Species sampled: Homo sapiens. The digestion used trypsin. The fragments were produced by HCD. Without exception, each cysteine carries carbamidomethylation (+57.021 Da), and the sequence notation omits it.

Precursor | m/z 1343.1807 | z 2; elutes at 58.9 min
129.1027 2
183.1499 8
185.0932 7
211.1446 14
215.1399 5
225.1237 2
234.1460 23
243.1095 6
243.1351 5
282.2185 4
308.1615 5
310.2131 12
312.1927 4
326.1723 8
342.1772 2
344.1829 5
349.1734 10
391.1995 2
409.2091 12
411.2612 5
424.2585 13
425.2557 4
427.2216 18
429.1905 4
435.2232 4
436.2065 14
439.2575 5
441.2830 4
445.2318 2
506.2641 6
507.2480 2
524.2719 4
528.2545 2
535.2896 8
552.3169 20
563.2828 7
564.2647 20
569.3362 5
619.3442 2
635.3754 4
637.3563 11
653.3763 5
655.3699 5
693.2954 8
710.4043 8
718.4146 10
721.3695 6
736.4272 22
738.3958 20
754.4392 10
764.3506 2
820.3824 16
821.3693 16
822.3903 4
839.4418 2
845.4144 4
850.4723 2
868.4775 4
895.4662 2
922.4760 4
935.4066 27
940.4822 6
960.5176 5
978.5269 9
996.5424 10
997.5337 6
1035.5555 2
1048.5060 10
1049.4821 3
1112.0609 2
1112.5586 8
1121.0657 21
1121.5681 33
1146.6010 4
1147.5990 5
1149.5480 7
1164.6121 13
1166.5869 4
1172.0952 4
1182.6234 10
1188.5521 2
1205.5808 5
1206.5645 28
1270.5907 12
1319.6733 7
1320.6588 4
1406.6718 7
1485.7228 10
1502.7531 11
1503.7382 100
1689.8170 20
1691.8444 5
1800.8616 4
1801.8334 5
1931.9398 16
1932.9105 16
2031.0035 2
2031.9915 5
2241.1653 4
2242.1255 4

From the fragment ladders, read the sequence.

The uncharged mass of the precursor at m/z 1343.1807 (2+) is 2684.347 Da.

Take water plus a proton (19.018) as the start and read the y series from the C-terminus:
y2 234.1460: +215.1282 = possibly K + S (order not shown)
y3 349.1734: +115.0274 = perhaps D
y4 436.2065: +87.0331 = S
y5 507.2480: +71.0415 = A
y6 564.2647: +57.0167 = G
y8 764.3506: +200.0859 = possibly A + E (order not shown)
y9 821.3693: +57.0187 = G
y10 935.4066: +114.0373 = N
y11 1048.5060: +113.0994 = L/I
y12 1149.5480: +101.0420 = T
y13 1206.5645: +57.0165 = G
y15 1406.6718: +200.1073 = possibly L/I + S, or T + V (order not shown)
y16 1503.7382: +97.0664 = P
y17 1689.8170: +186.0788 = W
y(n) 2031.0035: +341.1865 = a gap (residues unknown)
The last y ion falls 654.35 short of MH+, which corresponds to a gap (residues unknown)

b series from the N-terminal end, starting value H+ (1.007):
b2 243.1351: +242.1278 = possibly E + L/I, or K + N (order not shown)
b3 344.1829: +101.0478 = T
b4 445.2318: +101.0489 = T
b6 655.3699: +210.1381 = possibly L/I + P (order not shown)
b7 754.4392: +99.0693 = V
b8 868.4775: +114.0383 = N
b9 996.5424: +128.0649 = Q
b10 1182.6234: +186.0810 = W

These singly charged ions give only part of the sequence: {242.1278}TT{210.1381}VNQWP{200.1073}GTLNG{200.0859}GAS{115.0274}{215.1282}. Each L may be isoleucine.

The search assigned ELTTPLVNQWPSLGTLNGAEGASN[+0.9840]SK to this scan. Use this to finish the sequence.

242.1278 = EL (calculated 242.127)
210.1381 = PL (calculated 210.137)
200.1073 = SL (calculated 200.116)
200.0859 = AE (calculated 200.080)
115.0274 = N[+0.9840] (calculated 115.027)
215.1282 = SK (calculated 215.127)
Peptide mass: 2684.329 Da (calculated).

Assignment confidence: 0.99
Annotated peaks:
mz,ion
234.1460,y2
349.1734,y3
436.2065,y4
507.2480,y5
564.2647,y6
764.3506,y8
821.3693,y9
935.4066,y10
1048.5060,y11
1149.5480,y12
1206.5645,y13
1406.6718,y15
1503.7382,y16
1689.8170,y17
845.4144,y17(2+)
1931.9398,y19
2031.0035,y20
1121.0657,y22(2+)
243.1351,b2
344.1829,b3
445.2318,b4
655.3699,b6
754.4392,b7
868.4775,b8
996.5424,b9
1182.6234,b10
129.1027,y1-H2O
1188.5521,y13-H2O
1485.7228,y16-H2O
1800.8616,y18-NH3
1112.0609,y22-H2O(2+)
1112.5586,y22-NH3(2+)
225.1237,b2-H2O
326.1723,b3-H2O
427.2216,b4-H2O
524.2719,b5-H2O
637.3563,b6-H2O
736.4272,b7-H2O
850.4723,b8-H2O
978.5269,b9-H2O
1164.6121,b10-H2O
215.1399,a2
183.1499,PL-CO internal
185.0932,PS internal
211.1446,PL internal
243.1095,NQ internal
310.2131,PLV internal
312.1927,TPL internal
342.1772,VNQ internal
411.2612,TPLV internal
424.2585,PLVN internal
429.1905,NQW internal
552.3169,PLVNQ internal
569.3362,PSLGTL internal
738.3958,PLVNQW internal
1121.5681,y22(2+)+i
2031.9915,y20+i